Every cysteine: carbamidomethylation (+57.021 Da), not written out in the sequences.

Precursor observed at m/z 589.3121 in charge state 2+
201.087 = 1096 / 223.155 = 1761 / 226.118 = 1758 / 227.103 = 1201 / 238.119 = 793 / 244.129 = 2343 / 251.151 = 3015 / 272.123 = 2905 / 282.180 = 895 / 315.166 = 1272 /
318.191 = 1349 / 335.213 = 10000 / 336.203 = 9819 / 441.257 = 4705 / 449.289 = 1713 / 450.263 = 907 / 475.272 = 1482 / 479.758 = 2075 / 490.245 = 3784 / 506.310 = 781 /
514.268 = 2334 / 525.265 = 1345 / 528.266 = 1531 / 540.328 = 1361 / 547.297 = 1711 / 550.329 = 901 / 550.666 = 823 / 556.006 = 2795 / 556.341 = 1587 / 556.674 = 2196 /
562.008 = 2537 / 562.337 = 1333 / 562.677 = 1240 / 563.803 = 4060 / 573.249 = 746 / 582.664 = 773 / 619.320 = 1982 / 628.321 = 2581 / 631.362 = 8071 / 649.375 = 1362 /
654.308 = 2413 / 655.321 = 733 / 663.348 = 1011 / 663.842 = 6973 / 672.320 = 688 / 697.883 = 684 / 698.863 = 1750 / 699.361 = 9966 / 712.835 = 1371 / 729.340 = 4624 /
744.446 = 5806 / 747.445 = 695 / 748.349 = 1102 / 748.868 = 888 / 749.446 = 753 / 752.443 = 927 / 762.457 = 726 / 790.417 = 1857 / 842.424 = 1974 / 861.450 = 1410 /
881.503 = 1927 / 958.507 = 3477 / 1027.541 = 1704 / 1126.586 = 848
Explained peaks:
- internal HL-CO, 223.16
- internal HL, 251.15
- b3-H2O, 318.19
- y3, 335.21
- b3, 336.20
- y9-H3PO4++, 441.26
- b4, 449.29
- b10-H3PO4++, 450.26
- y5-H3PO4, 475.27
- y9++, 490.25
- b5, 506.31
- precursor-H3PO4++, 540.33
- y5, 573.25
- y7-H3PO4, 631.36
- y6-H2O, 654.31
- y6, 672.32
- y7, 729.34
- y8-H3PO4, 744.45
- y8, 842.42
- y9-H3PO4, 881.50
Peptide: VVHLGVGT[+79.9663]PGR[+6.0201]
Confidence: 99%
Competing matches: -
Formula: C42[13C]6H83N16O16P; Monoisotopic mass: 1176.6112 Da; Precursor mass error: -1.3 ppm; Backbone bonds with an ion: 6 of 10; From protein: Protein CMSS1 (CMSS1, Q9BQ75); Neutral mass: 1176.610 Da; Stretches of unproven order: G7-T8, P9-R11

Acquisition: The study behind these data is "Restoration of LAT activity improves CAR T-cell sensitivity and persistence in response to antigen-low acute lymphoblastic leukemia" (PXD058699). Material from Homo sapiens was analysed. Experimental condition: strain: Jurkat (CD22BBz CAR clone) co-incubated with NALM6; material: cells; time: 15 min co-incubation; extract: phosphopeptides (TiO2 and Fe-NTA enrichment); fraction: high pH fraction 5. Proteins were proteolysed with trypsin. How were the spectra acquired? On Q Exactive HF-X, using HCD.